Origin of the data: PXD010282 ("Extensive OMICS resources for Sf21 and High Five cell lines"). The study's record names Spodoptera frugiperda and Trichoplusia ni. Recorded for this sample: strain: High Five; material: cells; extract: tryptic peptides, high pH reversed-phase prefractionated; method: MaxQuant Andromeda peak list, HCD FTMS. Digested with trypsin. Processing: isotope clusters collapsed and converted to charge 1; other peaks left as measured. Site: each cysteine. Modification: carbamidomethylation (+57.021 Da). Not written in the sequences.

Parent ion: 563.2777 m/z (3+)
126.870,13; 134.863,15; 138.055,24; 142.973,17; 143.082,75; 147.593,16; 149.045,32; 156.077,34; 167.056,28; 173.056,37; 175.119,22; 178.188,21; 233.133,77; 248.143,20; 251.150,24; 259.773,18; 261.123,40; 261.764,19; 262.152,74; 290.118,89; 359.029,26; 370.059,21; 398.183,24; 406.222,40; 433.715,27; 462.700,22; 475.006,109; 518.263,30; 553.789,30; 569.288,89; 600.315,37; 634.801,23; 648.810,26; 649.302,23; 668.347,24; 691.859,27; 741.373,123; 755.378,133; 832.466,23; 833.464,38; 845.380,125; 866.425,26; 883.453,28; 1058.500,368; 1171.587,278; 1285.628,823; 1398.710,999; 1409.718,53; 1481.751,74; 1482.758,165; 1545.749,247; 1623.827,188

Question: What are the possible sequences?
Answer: AAM(ox)LNLGRPNENESR, probability 0.99

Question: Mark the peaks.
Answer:
ion	m/z
y12	1398.71
y11	1285.63
y9	1058.50
y10	1171.59
y13	1545.75
y7	845.38
b3	290.12
b2	143.08
y2	262.15
y13-CH4SO	1481.75
y11-NH3++	634.80
y1	175.12